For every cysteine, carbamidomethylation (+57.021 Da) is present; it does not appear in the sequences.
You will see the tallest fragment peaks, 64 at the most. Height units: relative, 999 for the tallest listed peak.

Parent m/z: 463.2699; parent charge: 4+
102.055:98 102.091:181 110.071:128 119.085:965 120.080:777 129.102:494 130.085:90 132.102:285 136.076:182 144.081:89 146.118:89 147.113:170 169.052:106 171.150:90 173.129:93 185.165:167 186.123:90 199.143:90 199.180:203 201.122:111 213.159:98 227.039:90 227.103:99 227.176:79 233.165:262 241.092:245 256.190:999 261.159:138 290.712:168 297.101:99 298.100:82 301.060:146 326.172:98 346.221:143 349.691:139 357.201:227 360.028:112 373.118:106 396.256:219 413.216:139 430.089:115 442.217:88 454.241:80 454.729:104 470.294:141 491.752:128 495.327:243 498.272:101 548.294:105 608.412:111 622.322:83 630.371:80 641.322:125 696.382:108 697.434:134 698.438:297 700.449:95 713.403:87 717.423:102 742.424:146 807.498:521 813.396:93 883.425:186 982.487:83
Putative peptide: LGKPVIFLVNQLDHEK [near certain, 99%]
Matched intensity: 28%
Backbone bonds with an ion: 9 of 15
Residues the ladder does not order: L1-P4, N10-Q11, L12-D13, H14-E15
Labelled peaks:
- 120.080: imm(F)
- 129.102: y1-H2O
- 495.327: b5
- 396.256: b4
- 883.425: y7
- 147.113: y1
- 413.216: y3
- 110.071: imm(H)
- 491.752: y8++
- 641.322: y5
- 608.412: b6
- 548.294: y9++
- 102.055: imm(E)
- 130.085: y1-NH3
- 442.217: y7++
- 982.487: y8

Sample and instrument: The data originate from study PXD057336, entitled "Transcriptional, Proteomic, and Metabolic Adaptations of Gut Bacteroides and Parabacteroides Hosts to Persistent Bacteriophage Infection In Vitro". Proteins were digested with trypsin. Measured on Orbitrap Exploris 480 (HCD).